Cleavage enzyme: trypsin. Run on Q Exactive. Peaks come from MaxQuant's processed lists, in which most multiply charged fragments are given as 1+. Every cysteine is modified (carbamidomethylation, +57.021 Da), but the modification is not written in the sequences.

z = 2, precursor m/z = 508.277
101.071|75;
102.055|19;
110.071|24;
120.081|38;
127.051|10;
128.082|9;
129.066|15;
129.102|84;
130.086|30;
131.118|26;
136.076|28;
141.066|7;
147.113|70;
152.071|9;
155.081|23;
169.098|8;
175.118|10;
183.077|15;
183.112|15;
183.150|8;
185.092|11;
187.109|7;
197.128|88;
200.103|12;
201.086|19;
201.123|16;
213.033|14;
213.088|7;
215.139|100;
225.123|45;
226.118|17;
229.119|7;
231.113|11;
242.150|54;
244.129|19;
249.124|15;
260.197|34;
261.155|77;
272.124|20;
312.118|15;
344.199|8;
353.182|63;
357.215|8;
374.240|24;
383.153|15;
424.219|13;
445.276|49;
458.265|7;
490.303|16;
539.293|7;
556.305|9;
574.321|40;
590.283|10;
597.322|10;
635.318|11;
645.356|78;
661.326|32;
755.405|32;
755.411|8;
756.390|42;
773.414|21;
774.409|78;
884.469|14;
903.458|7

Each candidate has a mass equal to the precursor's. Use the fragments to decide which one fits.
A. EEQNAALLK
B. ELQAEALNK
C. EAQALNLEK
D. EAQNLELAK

Option: B; peptide: ELQAEALNK. The matched b and y ions number 2 for A, 7 for B, 3 for C and 3 for D.

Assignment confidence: 99%
Marked peaks: {"y1": 147.113, "y2": 261.155, "y3": 374.240, "y4": 445.276, "y5": 574.321, "y6": 645.356, "y7": 773.414, "y1-H2O": 129.102, "y1-NH3": 130.086, "y2-NH3": 244.129, "y3-NH3": 357.215, "y5-H2O": 556.305, "y7-NH3": 756.390, "b2-H2O": 225.123, "b3-H2O": 353.182, "b4-H2O": 424.219, "a1": 102.055, "a2": 215.139, "int. AE-H2O": 183.077, "int. QA": 200.103, "int. AE": 201.086, "int. LQ": 242.150, "int. AEA": 272.124, "immonium Q": 101.071}